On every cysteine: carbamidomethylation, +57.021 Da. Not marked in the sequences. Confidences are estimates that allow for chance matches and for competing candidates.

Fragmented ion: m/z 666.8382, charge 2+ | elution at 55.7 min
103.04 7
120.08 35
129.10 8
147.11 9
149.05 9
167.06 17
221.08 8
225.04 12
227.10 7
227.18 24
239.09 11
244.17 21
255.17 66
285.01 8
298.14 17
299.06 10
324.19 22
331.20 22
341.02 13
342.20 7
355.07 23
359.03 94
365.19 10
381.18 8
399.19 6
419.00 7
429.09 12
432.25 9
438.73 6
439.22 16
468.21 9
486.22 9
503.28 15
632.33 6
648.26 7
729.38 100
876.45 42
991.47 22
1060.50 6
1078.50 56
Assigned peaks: y1 at 147.11, y2 at 244.17, y3 at 331.20, y4 at 432.25, y5 at 503.28, y6 at 632.33, y7 at 729.38, y7++ at 365.19, y8 at 876.45, y8++ at 438.73, y9 at 991.47, y10 at 1078.50, b2 at 255.17, b3 at 342.20, y1-H2O at 129.10, y10-H2O at 1060.50, b3-H2O at 324.19, b4-H2O at 439.22, a2 at 227.18, PE internal at 227.10, PEA internal at 298.14, PEAT internal at 399.19, PEATS internal at 486.22, imm F at 120.08
Call: [+27.9949]-LISDFPEATSPK
Confidence: leaning
Precursor neutral mass: 1331.662 Da

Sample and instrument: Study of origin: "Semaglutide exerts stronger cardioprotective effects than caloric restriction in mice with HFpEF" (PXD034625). Sample origin: Mus musculus. Experimental condition: material: blood plasma. The digest was prepared with trypsin. Ions fragmented via HCD.